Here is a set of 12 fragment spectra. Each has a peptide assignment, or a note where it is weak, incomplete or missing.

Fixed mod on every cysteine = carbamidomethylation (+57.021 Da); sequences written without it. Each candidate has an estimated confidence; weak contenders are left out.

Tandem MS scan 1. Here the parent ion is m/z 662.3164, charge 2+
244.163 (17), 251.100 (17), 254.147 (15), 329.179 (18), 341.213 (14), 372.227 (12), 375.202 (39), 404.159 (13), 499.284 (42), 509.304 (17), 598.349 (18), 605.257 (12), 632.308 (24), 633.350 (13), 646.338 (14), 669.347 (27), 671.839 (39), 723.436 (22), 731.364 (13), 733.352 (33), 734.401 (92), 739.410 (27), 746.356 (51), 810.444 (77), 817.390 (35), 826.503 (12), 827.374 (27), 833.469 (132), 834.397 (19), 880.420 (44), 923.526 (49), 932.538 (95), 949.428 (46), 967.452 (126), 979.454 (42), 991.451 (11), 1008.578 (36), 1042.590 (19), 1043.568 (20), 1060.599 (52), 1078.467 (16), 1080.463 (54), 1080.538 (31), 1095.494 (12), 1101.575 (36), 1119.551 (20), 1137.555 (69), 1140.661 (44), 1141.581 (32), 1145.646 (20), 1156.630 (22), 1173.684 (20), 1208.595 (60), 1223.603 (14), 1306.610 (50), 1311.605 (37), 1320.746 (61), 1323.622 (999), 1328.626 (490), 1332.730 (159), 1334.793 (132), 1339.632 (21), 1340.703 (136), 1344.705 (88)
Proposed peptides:
1) DAGLSFKDDMPK (prob. 90%)
Mass error: +0.4 ppm | Cleavages seen: 10 of 11 | From protein: Pre-mRNA-splicing factor RBM22 (Rbm22, Q8BHS3) | Taxon: Mus musculus | Precursor neutral mass: 1322.618 Da
Explained peaks: 244.163 [y2] | 375.202 [y3] | 605.257 [y5] | 733.352 [y6] | 880.420 [y7] | 967.452 [y8] | 1080.538 [y9] | 1137.555 [y10] | 1208.595 [y11] | 834.397 [b8] | 949.428 [b9] | 1080.463 [b10] | 1119.551 [y10-H2O] | 1323.622 [parent]

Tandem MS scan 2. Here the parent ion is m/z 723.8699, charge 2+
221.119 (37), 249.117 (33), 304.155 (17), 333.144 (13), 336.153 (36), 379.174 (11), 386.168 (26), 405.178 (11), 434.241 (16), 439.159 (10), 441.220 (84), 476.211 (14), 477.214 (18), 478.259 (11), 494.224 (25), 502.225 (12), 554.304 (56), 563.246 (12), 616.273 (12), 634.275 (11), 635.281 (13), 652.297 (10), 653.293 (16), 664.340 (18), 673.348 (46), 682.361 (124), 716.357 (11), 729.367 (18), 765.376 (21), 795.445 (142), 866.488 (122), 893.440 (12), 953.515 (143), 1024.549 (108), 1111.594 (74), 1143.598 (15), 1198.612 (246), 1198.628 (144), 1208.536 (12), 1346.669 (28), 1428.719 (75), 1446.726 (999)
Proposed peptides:
1) TFSSASALQIHER (prob. 99%)
Mass error: -0.7 ppm | Cleavages seen: 11 of 12 | From protein: Sal-like protein 3 (Sall3, Q62255) | Taxon: Mus musculus | Precursor neutral mass: 1445.725 Da
Explained peaks: 441.220 [y3] | 554.304 [y4] | 682.361 [y5] | 795.445 [y6] | 866.488 [y7] | 953.515 [y8] | 1024.549 [y9] | 1111.594 [y10] | 1198.612 [y11] | 673.348 [y12 2+] | 336.153 [b3] | 494.224 [b5] | 652.297 [b7] | 765.376 [b8] | 893.440 [b9] | 1143.598 [b11] | 664.340 [y5-H2O] | 405.178 [b4-H2O] | 476.211 [b5-H2O] | 563.246 [b6-H2O] | 634.275 [b7-H2O] | 1446.726 [parent]

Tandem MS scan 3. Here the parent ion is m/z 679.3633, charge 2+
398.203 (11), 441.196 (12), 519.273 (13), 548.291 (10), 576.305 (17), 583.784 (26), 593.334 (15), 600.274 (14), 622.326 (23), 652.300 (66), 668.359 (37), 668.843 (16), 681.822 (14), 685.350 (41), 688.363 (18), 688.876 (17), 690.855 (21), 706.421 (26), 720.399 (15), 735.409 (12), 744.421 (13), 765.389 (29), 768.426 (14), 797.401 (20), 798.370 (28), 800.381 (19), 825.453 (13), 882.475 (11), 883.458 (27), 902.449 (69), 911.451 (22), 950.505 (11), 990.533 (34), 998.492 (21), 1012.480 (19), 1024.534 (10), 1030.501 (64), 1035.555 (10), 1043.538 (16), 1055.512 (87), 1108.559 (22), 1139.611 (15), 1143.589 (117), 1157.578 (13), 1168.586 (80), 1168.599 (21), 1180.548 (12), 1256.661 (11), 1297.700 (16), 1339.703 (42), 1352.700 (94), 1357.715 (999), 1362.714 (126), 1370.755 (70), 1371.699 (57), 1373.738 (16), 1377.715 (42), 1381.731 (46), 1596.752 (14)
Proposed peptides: no peptide assigned
Precursor neutral mass: 1356.712 Da

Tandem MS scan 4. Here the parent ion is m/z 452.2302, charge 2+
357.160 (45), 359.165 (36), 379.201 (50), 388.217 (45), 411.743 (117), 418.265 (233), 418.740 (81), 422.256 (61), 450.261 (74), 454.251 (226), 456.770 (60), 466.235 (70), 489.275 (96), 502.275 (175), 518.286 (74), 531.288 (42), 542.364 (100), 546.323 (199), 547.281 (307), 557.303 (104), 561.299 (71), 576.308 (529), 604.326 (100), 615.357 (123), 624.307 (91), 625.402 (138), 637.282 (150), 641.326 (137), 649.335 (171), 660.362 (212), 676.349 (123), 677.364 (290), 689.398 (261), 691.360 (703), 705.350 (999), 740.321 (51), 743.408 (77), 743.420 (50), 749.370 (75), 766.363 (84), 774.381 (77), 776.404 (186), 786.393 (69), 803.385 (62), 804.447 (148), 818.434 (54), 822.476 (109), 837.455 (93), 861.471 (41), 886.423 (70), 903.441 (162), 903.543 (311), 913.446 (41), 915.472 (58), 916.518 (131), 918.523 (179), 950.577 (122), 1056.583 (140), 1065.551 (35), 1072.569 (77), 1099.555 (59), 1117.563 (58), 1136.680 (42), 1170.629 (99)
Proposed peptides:
1) CQLHFAK (prob. 60%)
Precursor neutral mass: 902.446 Da
Explained peaks: 502.275 [y4] | 615.357 [y5] | 743.420 [y6] | 740.321 [b6-NH3]

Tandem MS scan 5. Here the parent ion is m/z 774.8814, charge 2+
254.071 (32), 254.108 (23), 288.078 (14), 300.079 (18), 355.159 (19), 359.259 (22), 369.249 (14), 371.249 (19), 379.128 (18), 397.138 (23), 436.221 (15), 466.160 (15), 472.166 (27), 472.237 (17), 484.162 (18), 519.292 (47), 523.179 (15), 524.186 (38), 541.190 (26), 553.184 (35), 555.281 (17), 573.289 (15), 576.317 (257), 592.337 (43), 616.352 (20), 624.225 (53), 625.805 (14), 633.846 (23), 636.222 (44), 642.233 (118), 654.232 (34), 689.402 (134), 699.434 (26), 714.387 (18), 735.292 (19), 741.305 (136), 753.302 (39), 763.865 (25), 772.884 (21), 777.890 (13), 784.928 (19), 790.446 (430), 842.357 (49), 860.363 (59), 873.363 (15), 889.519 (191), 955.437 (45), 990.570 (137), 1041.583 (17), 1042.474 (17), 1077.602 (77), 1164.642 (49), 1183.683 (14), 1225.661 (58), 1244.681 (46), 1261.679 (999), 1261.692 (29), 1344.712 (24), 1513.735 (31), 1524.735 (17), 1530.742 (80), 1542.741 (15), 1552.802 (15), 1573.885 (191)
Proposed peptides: no confident match
Precursor neutral mass: 1547.748 Da

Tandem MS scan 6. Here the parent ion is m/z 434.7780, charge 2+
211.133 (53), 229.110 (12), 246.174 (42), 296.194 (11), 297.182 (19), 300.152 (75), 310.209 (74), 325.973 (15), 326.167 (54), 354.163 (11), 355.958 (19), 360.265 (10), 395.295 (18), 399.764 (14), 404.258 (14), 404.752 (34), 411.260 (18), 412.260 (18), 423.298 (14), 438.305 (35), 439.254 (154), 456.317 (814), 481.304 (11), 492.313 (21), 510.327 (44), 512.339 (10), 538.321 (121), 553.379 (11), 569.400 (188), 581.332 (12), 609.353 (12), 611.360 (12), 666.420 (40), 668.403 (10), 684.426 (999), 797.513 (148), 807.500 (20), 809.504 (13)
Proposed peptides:
1) ALDIPLVK (prob. 85%)
Mass error: -1.7 ppm | Cleavages seen: 4 of 7 | From protein: Pre-mRNA-processing-splicing factor 8 (Prpf8, Q99PV0) | Taxon: Mus musculus | Precursor neutral mass: 867.541 Da
Explained peaks: 456.317 [y4] | 569.400 [y5] | 684.426 [y6] | 797.513 [y7] | 300.152 [b3] | 438.305 [y4-H2O] | 666.420 [y6-H2O] | 310.209 [int(PLV)] | 326.167 [int(DIP)] | 439.254 [int(LDIP)]

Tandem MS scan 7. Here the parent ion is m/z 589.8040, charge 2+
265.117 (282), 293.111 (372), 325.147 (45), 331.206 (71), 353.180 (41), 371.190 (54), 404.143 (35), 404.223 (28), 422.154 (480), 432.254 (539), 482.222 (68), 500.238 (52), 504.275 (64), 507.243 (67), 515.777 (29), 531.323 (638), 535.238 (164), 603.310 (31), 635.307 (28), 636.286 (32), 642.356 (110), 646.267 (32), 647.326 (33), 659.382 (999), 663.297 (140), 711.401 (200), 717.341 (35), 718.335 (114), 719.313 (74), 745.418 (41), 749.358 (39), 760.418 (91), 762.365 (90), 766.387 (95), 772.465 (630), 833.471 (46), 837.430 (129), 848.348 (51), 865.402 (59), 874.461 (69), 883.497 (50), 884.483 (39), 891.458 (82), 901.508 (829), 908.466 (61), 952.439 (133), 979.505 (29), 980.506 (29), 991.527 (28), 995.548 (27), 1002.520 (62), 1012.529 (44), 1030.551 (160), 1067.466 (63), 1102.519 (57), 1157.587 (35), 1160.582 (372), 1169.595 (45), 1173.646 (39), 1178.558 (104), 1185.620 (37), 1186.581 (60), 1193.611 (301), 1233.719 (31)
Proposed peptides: unknown
Precursor neutral mass: 1177.593 Da

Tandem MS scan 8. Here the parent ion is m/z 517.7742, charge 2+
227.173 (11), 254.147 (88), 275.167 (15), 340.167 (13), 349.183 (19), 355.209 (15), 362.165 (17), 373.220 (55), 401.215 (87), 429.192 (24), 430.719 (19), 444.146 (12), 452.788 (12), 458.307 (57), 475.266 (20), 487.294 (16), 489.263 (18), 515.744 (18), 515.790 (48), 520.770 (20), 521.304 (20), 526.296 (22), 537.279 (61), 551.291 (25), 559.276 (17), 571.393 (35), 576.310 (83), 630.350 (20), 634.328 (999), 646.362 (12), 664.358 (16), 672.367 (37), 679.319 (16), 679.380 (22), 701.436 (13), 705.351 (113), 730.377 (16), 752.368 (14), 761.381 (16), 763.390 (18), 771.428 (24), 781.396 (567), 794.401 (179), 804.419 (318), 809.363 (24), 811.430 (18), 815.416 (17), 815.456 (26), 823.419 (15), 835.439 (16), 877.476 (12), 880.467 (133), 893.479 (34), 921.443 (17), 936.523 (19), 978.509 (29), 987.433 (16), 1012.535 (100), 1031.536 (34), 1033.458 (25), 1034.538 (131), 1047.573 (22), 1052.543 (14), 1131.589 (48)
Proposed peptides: unassigned
Precursor neutral mass: 1033.534 Da

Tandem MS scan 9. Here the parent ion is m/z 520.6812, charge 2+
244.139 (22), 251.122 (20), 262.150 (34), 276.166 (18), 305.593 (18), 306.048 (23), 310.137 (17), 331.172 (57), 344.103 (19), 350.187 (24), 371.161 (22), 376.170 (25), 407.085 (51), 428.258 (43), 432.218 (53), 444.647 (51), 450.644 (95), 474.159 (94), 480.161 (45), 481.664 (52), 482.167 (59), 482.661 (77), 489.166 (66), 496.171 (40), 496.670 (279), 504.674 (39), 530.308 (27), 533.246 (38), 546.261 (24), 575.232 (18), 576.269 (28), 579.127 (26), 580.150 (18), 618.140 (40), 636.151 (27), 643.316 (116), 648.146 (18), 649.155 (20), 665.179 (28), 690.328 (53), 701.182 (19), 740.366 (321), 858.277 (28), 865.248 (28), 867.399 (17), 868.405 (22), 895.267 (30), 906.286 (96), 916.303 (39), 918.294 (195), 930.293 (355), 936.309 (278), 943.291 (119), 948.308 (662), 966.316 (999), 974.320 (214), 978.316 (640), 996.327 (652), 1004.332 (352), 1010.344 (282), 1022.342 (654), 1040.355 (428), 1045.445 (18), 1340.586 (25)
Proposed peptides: no reliable match
Precursor neutral mass: 1039.348 Da

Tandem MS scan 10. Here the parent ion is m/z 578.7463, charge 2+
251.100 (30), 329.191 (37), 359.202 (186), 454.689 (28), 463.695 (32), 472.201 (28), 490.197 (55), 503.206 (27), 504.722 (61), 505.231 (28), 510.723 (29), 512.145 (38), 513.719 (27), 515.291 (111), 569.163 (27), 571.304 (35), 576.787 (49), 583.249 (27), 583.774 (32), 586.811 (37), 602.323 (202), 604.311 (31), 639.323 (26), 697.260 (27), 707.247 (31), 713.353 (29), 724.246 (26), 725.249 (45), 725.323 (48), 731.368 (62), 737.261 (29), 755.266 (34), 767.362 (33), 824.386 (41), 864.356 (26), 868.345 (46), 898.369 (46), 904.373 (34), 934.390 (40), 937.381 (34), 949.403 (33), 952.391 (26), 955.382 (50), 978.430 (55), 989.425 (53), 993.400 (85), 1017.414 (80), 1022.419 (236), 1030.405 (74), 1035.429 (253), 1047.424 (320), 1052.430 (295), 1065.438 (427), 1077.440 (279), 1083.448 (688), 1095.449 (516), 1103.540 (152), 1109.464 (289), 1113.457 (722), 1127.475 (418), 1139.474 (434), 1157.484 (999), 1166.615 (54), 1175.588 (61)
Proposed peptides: no confident match
Precursor neutral mass: 1155.478 Da

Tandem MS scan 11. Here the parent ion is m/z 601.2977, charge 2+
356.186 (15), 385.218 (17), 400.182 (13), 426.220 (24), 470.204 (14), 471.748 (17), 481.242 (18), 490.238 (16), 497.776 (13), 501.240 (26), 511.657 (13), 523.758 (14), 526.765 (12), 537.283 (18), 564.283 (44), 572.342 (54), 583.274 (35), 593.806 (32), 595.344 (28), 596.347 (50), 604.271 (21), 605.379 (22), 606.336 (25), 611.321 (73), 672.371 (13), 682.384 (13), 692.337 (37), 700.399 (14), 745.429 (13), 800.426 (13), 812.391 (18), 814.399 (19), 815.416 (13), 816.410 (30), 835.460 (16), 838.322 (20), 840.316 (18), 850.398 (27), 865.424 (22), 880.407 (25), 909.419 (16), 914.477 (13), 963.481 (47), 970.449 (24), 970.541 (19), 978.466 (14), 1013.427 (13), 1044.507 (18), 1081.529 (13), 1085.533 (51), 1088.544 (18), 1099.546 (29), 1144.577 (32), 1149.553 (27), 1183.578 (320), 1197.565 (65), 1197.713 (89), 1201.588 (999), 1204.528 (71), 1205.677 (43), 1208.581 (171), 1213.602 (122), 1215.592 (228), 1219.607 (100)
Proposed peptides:
1) HTLVETMNEK (prob. 60%)
Precursor neutral mass: 1200.581 Da
Explained peaks: 850.398 [y7] | 963.481 [y8] | 812.391 [b7] | 604.271 [y5-H2O] | 523.758 [y9-H2O 2+] | 909.419 [b8-NH3] | 1201.588 [parent]

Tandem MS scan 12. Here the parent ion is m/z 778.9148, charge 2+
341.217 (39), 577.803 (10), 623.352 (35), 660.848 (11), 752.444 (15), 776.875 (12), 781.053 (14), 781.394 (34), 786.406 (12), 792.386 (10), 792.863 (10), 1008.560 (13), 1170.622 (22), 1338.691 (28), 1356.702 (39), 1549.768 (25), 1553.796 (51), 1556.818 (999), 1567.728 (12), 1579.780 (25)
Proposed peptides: not identified
Precursor neutral mass: 1555.815 Da

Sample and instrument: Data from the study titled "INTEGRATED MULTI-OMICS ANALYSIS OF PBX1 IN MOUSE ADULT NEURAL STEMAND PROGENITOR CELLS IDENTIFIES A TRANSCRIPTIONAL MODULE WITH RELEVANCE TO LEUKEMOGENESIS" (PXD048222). The sample was sourced from Mus musculus. Cleavage enzyme: trypsin. The spectra were recorded on timsTOF Pro 2. Note that fragments of known charge are reported as if singly charged.